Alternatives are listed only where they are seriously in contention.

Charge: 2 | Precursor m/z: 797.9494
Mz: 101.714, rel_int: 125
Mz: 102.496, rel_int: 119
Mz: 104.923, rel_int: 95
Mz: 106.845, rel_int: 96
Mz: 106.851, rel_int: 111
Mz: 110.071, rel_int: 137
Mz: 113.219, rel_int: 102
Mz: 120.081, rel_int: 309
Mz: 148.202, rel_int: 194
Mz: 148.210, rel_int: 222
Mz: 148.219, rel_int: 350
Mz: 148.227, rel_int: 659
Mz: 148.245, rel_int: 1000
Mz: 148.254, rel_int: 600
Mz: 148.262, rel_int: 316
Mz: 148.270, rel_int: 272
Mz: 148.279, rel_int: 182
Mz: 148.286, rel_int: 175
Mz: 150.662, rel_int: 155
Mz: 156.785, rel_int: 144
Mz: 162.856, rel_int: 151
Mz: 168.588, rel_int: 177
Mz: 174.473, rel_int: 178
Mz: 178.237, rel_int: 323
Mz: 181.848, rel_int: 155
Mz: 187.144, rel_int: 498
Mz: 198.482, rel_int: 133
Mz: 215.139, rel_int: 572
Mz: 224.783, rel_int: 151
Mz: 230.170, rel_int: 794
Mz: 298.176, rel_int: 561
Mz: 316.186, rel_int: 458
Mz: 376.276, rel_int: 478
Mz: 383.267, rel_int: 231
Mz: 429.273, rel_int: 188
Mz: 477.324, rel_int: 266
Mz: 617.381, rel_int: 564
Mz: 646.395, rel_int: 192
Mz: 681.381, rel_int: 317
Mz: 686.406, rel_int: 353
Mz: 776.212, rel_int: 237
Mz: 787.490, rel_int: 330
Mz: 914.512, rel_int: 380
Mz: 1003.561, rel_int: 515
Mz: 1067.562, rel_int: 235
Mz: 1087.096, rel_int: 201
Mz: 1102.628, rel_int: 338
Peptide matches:
* TLTIVDTGIGM[+15.9949]TK[+229.1629], 0.50
* TLTLVDTGIGM[+15.9949]TK[+229.1629], 0.50
The I/L forms fit the peaks equally well.
Precursor neutral mass: 1593.884 Da
What each peak is (first sequence): 187.144: a2, 215.139: b2, 230.170: cleaved tag, 298.176: b3-H2O, 316.186: b3, 376.276: y1, 429.273: b4, 477.324: y2, 617.381: y4-CH4SO, 681.381: y4, 787.490: y6-CH4SO, 914.512: b9, 1003.561: y8-CH4SO, 1067.562: y8, 1102.628: y9-CH4SO

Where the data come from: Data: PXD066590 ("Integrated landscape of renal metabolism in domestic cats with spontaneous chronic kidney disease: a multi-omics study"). The sample derives from Felis catus. Recorded for this sample: material: kidney medulla. Peptides were produced with trypsin as the protease. Analysis was carried out on Orbitrap Fusion Lumos.